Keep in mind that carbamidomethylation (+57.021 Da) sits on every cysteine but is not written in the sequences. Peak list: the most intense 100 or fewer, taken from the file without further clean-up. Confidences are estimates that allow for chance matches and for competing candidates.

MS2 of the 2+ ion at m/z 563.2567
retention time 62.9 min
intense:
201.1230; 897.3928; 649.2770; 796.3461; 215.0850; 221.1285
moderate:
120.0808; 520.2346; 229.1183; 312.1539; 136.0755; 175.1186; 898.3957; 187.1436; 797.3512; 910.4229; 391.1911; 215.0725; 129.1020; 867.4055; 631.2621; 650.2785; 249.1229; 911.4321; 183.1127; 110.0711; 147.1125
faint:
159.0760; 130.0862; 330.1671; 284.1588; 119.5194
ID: DLTFEESER
Probability: 99%
Elemental formula: C47H72N12O20
Calculated monoisotopic mass: 1124.4986 Da
Matched intensity: 76%
Cleavages seen: 6 of 8
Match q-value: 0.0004
Marked peaks: 120.0808 -> imm(F); 175.1186 -> y1; 201.1230 -> a2; 221.1285 -> int. TF-CO; 229.1183 -> b2; 249.1229 -> int. TF; 312.1539 -> b3-H2O; 330.1671 -> b3; 391.1911 -> y3; 520.2346 -> y4; 631.2621 -> y5-H2O; 649.2770 -> y5; 650.2785 -> y5 13C; 796.3461 -> y6; 797.3512 -> y6 13C; 897.3928 -> y7; 898.3957 -> y7 13C

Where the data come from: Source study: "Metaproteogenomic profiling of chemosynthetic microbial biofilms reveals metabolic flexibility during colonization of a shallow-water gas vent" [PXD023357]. Sample details: organism: microbial mat metagenome (Epsilon- and Gammaproteobacteria); material: filamentous microbial biofilm; setting: shallow-water marine gas vent, about 3 m depth; extract: total protein, Laemmli buffer and urea, in-gel trypsin digest; method: label-free nanoLC-MS/MS, C18, Q Exactive HF, data-dependent acquisition. Proteins were cut into peptides with trypsin.